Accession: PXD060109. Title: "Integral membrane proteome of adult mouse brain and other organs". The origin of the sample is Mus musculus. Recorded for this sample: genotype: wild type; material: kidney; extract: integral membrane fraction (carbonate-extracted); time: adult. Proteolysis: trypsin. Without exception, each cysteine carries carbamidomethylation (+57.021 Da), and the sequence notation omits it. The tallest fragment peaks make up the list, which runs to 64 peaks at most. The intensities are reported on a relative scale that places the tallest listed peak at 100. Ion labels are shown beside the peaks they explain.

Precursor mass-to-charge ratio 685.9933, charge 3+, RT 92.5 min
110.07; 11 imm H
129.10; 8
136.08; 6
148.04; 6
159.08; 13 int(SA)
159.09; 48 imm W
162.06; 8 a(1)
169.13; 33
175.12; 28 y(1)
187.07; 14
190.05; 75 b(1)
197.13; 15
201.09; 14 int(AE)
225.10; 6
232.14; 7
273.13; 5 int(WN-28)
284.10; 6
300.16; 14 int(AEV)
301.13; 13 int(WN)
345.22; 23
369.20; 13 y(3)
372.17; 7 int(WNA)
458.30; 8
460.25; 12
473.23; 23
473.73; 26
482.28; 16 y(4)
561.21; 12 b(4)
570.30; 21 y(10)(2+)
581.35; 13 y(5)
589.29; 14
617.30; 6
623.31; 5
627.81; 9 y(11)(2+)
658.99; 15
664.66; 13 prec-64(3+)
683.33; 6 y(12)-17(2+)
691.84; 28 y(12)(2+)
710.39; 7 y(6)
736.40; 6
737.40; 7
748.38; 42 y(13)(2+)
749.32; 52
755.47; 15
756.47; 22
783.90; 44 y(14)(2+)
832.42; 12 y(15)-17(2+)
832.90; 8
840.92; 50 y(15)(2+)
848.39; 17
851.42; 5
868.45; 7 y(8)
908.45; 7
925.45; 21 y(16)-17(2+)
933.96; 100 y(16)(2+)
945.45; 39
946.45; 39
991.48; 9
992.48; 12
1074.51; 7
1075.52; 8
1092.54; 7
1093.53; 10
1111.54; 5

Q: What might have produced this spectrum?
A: (ac)-M(ox)WNALQDRDSAEVLGHR
Reliability: 0.99
Runners-up: -

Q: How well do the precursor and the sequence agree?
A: The calculated m/z comes out at 685.9937, for an error of -0.6 ppm.

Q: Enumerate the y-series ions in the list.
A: y1, y3, y4, y5, y6, y8, y10, y11, y12, y13, y14, y15 and y16.